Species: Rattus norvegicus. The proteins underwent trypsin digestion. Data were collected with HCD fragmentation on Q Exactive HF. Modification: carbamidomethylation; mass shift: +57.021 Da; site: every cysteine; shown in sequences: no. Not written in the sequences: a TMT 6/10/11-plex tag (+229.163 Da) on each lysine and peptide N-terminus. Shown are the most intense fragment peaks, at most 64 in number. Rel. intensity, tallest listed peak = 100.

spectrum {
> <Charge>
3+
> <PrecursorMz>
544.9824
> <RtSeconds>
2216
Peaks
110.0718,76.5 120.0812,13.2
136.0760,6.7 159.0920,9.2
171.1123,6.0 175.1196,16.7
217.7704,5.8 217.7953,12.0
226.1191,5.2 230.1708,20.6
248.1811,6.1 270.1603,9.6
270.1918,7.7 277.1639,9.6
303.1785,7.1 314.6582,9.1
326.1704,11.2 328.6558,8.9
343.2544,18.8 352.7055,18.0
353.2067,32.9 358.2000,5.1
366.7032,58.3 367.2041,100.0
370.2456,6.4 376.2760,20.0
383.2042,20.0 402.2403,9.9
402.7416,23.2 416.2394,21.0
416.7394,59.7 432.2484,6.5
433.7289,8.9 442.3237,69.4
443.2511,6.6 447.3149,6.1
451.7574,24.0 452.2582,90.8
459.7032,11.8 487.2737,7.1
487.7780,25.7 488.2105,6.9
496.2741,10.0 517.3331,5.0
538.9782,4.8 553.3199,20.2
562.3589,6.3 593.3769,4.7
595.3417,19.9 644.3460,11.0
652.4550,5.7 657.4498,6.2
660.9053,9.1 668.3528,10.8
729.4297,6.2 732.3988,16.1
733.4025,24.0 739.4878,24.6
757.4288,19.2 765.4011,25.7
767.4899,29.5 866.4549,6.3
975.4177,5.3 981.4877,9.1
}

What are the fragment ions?
175.1196 → y1+ +R
303.1785 → y2+ +Q
553.3199 → y4+ +HL
277.1639 → y4++
668.3528 → y5+ +D
765.4011 → y6+ +P
383.2042 → y6++
866.4549 → y7+ +T
433.7289 → y7++
981.4877 → y8+ +D
343.2544 → b1+ +L
442.3237 → b2+ +V
652.4550 → b4+ +PI
767.4899 → b5+ +D
326.1704 → y5-NH3++
538.9782 → precursor-H2O+++
110.0718 → imm H
230.1708 → tag ion

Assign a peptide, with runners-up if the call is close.
- LVPIDTPDHLQR (almost certain)

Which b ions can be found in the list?
b1, b2, b4 and b5.